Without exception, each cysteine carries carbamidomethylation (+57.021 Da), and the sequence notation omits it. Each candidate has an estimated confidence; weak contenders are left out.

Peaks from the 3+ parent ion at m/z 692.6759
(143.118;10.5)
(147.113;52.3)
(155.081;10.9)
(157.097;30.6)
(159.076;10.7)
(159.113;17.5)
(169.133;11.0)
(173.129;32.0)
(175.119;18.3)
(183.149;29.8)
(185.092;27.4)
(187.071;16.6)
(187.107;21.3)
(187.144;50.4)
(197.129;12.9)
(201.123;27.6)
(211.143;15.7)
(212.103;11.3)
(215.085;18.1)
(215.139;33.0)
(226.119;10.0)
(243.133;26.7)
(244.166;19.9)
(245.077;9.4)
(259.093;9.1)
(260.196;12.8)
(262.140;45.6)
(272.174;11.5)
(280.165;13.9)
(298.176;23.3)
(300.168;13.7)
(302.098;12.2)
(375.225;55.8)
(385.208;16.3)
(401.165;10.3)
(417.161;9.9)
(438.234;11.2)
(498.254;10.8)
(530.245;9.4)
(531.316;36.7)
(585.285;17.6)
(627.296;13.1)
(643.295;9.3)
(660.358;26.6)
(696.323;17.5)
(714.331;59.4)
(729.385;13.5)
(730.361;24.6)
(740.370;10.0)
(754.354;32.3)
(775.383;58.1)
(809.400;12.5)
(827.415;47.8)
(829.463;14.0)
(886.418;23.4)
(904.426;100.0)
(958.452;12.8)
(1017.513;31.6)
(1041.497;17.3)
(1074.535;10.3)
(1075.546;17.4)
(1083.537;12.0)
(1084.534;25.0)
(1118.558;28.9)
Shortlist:
* SPLSAEELMTIEDEGVLDK | high, 99%
PTMs: none
Theoretical neutral mass: 2074.9980 Da
Precursor mass error: +3.8 ppm
Matched intensity: 75%
Cleavages seen: 15 of 18
Neutral mass: 2075.006 Da
Order not fixed by the main ion series: S1-P2, A5-E6, G15-V16
Peaks accounted for:
y8 904.426
b7 714.331
y7 775.383
y3 375.225
y1 147.113
internal TI-CO 187.144
b8 827.415
y2 262.140
y5 531.316
internal TI 215.139
internal LS-CO 173.129
y9 1017.513
a2 157.097
internal PL-CO 183.149
y10 1118.558
internal LS 201.123
b2 185.092
internal EL 243.133
y6 660.358
y8-H2O 886.418
b3 298.176
b6 585.285
b7-H2O 696.323
b10-H2O 1041.497
internal EG 187.071
b4 385.208
internal PL 211.143
b3-H2O 280.165
internal PLSAEE 627.296
internal TI-H2O 197.129
b9 958.452
b8-H2O 809.400
internal DEG 302.098
b5-H2O 438.234
internal PLSAE 498.254
internal SA 159.076
internal DEGV 401.165
internal SAEE 417.161
internal ED 245.077
internal EE 259.093

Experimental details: The material is from Homo sapiens. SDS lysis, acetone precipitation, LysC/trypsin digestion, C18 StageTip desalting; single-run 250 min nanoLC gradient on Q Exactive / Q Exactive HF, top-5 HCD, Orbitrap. The sample: material: cell line; strain: HEYA8. Proteolysis was carried out with trypsin. How were the ions fragmented? By HCD.